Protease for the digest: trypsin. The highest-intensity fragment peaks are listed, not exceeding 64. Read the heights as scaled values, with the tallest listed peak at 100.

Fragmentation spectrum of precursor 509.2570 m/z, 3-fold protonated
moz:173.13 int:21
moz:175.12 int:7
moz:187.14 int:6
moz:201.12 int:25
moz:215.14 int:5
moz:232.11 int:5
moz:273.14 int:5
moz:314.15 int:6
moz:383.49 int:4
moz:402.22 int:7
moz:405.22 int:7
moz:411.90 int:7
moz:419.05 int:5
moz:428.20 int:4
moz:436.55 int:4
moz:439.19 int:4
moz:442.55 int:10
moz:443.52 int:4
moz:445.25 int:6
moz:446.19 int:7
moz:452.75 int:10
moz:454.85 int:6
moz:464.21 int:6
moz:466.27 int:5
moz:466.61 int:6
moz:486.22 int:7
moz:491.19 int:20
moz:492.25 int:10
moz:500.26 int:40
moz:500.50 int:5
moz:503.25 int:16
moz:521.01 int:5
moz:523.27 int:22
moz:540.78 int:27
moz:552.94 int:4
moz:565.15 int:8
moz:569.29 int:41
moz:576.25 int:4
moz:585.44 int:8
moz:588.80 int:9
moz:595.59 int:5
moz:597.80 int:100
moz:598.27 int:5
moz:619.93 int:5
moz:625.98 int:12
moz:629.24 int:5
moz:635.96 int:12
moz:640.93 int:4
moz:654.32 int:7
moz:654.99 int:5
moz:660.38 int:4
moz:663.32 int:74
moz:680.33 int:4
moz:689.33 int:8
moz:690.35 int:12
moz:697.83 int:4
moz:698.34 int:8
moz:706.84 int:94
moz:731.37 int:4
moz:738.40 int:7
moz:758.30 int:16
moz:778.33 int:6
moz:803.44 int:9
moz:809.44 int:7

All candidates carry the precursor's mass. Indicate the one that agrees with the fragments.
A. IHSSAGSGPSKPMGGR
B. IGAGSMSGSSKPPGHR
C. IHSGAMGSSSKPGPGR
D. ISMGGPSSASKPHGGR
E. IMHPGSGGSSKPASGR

D

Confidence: very strong, 99%
Marked peaks: 173.13 (a2); 175.12 (y1); 201.12 (b2); 314.15 (b3-H2O); 405.22 (y8^2+); 428.20 (b5-H2O); 442.55 (y14^3+); 492.25 (y10^2+); 503.25 (parent-H2O^3+); 523.27 (y5); 540.78 (y11^2+); 569.29 (y12^2+); 588.80 (y13-H2O^2+); 597.80 (y13^2+); 654.32 (y14-H2O^2+); 663.32 (y14^2+); 697.83 (y15-H2O^2+); 706.84 (y15^2+); 738.40 (y7); 809.44 (y8)